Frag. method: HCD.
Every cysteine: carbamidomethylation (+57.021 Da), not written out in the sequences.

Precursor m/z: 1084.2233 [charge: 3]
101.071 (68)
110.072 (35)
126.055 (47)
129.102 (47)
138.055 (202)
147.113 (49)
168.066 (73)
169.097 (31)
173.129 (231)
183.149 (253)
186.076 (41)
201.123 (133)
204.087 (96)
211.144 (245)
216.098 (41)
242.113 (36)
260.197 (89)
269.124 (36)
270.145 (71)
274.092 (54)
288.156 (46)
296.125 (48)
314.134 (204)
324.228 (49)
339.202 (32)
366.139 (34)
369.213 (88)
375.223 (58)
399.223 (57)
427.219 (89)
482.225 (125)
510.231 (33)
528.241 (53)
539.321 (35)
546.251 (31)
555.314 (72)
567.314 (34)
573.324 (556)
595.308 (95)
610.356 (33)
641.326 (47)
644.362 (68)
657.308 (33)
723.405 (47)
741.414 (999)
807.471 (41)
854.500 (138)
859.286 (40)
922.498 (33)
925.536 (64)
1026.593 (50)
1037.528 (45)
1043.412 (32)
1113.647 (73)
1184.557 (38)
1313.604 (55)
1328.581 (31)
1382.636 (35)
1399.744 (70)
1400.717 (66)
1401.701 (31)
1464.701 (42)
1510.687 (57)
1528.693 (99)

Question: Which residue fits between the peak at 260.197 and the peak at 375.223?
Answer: Observed difference: 115.026. Matching residue: aspartate (D). Residue mass: 115.027.

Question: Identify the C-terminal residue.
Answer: Lysine [K].

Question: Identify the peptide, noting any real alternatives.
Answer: TVSVVALHDDM(ox)ESQPLIGTQSTAIPAPTDLK
Match confidence: firm, 99%
Could also be: none

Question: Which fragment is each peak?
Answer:
imm(Q): 101.071
imm(H): 110.072
y1-H2O: 129.102
y1: 147.113
int. PA: 169.097
a2: 173.129
int. PL-CO: 183.149
b2: 201.123
int. PL: 211.144
int. SQ: 216.098
y2: 260.197
b3-H2O: 270.145
b3: 288.156
int. PTD-H2O: 296.125
int. PTD: 314.134
int. PLI: 324.228
int. QPL: 339.202
b4-H2O: 369.213
y3: 375.223
int. PTDL: 427.219
int. PAPTD: 482.225
b6-H2O: 539.321
y5-H2O: 555.314
y5: 573.324
int. PAPTDL: 595.308
int. PLIGTQ: 610.356
y6: 644.362
b12²⁺: 657.308
y7-H2O: 723.405
y7: 741.414
b8: 807.471
y8: 854.500
b9: 922.498
y9: 925.536
b10: 1037.528
b11: 1184.557
b12: 1313.604
b13-H2O: 1382.636
y14: 1399.744
b14-CH4SO: 1464.701
b14-H2O: 1510.687
b14: 1528.693

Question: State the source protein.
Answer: Fibronectin (FN1, P02751), residues 1790 to 1820.

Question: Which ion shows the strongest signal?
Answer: Ion y7 is the peak at m/z 741.414: the last 7 residues (PAPTDLK), charge 1+.